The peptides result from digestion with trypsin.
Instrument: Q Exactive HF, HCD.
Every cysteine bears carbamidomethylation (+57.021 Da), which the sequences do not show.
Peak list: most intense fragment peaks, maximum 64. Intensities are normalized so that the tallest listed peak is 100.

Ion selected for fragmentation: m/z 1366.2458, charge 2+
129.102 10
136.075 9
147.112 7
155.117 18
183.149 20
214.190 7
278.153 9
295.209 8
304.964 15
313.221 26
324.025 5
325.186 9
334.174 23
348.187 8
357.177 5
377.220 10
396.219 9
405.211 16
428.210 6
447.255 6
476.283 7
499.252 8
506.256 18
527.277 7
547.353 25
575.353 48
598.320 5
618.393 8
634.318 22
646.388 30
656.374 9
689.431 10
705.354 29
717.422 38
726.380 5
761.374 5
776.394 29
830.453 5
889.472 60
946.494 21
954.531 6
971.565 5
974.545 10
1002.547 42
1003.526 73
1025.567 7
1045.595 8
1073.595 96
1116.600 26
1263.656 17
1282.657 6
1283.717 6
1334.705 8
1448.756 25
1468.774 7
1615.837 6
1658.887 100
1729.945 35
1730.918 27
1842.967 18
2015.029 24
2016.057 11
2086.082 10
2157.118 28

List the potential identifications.
1. KLAYVAAGDLAPINAFIGGLAAQEVMK	90%

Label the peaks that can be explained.
y1-H2O at 129.102, imm. Y at 136.075, y1 at 147.112, a2 at 214.190, y2 at 278.153, b3-H2O at 295.209, b3 at 313.221, PIN internal at 325.186, AYV internal at 334.174, LAY internal at 348.187, QEV internal at 357.177, y3 at 377.220, APIN internal at 396.219, AYVA internal at 405.211, AQEV internal at 428.210, LAYV internal at 447.255, b4 at 476.283, y4 at 506.256, a5 at 547.353, b5 at 575.353, a6 at 618.393, y5 at 634.318, b6 at 646.388, PINAFI internal at 656.374, a7 at 689.431, y6 at 705.354, b7 at 717.422, y7 at 776.394, b9 at 889.472, y9 at 946.494, b10 at 1002.547, y10 at 1003.526, a11 at 1045.595, b11 at 1073.595, y11 at 1116.600, y12 at 1263.656, b13 at 1283.717, y13 at 1334.705, y14 at 1448.756, y16 at 1658.887, y17 at 1729.945, y20 at 2015.029, y21 at 2086.082, y22 at 2157.118

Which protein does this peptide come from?
Ubiquitin-like modifier-activating enzyme 1 (Uba1, Q02053), residues 385 to 411.

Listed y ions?
y1, y2, y3, y4, y5, y6, y7, y9, y10, y11, y12, y13, y14, y16, y17, y20, y21 and y22.